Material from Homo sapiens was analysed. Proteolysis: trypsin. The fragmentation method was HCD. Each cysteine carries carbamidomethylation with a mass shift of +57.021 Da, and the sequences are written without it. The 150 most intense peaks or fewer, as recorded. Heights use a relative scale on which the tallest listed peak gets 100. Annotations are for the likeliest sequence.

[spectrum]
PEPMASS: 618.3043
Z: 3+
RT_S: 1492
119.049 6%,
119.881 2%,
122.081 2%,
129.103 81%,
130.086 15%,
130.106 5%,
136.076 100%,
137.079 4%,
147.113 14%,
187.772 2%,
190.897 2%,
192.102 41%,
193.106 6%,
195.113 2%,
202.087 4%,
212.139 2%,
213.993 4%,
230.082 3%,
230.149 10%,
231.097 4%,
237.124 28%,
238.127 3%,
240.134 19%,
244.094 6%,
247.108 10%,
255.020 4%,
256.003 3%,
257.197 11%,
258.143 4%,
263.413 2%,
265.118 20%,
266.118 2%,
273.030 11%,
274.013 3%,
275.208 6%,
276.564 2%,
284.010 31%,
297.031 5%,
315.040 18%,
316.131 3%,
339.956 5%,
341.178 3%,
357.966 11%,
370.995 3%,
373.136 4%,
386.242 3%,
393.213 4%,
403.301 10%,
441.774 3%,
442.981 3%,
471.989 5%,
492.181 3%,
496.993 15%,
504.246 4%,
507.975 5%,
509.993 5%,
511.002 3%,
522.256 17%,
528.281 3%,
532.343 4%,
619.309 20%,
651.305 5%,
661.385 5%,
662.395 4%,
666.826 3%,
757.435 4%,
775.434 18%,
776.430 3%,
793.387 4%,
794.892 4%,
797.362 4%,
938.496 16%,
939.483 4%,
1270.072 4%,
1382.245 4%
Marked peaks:
m/z 136.076: immonium Y
m/z 129.103: y1-H2O
m/z 237.124: a2
m/z 265.118: b2
m/z 240.134: int KE-H2O
m/z 775.434: y6
m/z 522.256: b4
m/z 938.496: y7
m/z 130.086: y1-NH3
m/z 147.113: y1
m/z 257.197: y2-H2O
m/z 247.108: b2-H2O
m/z 230.149: int TK
m/z 403.301: y3
m/z 244.094: int NE
m/z 275.208: y2
m/z 661.385: y5
m/z 130.106: y1-H2O M+1
m/z 532.343: y4
m/z 258.143: int KE
m/z 137.079: immonium Y M+1
m/z 373.136: int NEE
m/z 231.097: int TE
m/z 504.246: b4-H2O
m/z 393.213: b3
m/z 794.892: y12++
m/z 776.430: y6 M+1
m/z 386.242: int EKK
m/z 238.127: a2 M+1
m/z 212.139: int TK-H2O
Assignment: YTKEYTEYNEEKKK [very strong, 99%]
Chemical formula: C83H125N19O29
Cleavages seen: 10 of 13
Protein: STAM-binding protein (STAMBP, O95630)
Taxon: Homo sapiens
Residues the ladder does not order: Y1-T2, Y5-E7